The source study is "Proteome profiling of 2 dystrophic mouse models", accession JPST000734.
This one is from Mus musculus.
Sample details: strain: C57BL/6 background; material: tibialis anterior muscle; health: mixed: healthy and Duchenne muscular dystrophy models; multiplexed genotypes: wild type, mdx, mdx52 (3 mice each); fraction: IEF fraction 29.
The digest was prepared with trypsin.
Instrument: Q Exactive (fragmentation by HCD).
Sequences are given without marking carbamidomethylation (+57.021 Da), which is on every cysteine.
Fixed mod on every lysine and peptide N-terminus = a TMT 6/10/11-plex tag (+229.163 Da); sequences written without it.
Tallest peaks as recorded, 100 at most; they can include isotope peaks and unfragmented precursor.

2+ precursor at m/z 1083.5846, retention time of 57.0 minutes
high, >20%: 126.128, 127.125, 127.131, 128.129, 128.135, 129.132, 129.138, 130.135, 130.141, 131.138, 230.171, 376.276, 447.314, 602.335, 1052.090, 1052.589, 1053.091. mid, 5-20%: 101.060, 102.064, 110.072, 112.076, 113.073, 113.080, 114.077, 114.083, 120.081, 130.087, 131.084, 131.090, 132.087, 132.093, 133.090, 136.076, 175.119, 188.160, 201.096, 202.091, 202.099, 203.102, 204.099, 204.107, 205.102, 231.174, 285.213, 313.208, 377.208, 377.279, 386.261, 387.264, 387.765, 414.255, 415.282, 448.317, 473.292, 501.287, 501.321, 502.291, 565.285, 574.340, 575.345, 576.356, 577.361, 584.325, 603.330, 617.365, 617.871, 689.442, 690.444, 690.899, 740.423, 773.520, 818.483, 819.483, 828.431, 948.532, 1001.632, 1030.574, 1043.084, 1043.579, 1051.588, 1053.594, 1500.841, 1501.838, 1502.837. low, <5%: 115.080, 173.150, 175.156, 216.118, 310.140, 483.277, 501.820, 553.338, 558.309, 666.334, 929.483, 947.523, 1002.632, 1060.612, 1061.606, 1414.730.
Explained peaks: 376.276 [y1]; 447.314 [y2]; 576.356 [y3]; 689.442 [y4]; 818.483 [y5]; 947.523 [y6]; 1060.612 [y7]; 1500.841 [y11]; 377.208 [b1]; 565.285 [b3]; 666.334 [b4]; 414.255 [b2-CH4SO]; 501.287 [b3-CH4SO]; 602.335 [b4-CH4SO]; 828.431 [b6-CH4SO]; 929.483 [b7-CH4SO]; 1051.588 [parent-CH4SO^2]; 230.171 [cleaved tag]; 126.128 [reporter]; 127.125 [reporter]; 127.131 [reporter]; 128.129 [reporter]; 128.135 [reporter]; 129.132 [reporter]; 129.138 [reporter]; 130.135 [reporter]; 130.141 [reporter]; 131.138 [reporter]; 231.174 [cleaved tag iso1]; 377.279 [y1 iso1]; 448.317 [y2 iso1]; 502.291 [b3-CH4SO iso1]; 577.361 [y3 iso1]; 690.444 [y4 iso1]; 819.483 [y5 iso1]; 948.532 [y6 iso1]; 1501.838 [y11 iso1]; 1502.837 [y11 iso2]
Shortlist:
* M[+15.9949]TSTPETLLEEIEAK (secure)
Theoretical neutral mass: 2165.1543 Da; Precursor mass error: +0.2 ppm; Bond coverage: 10 of 14; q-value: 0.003; Species: Mus musculus; Neutral mass: 2165.155 Da; Order taken from the database: T2-S3, P5-L8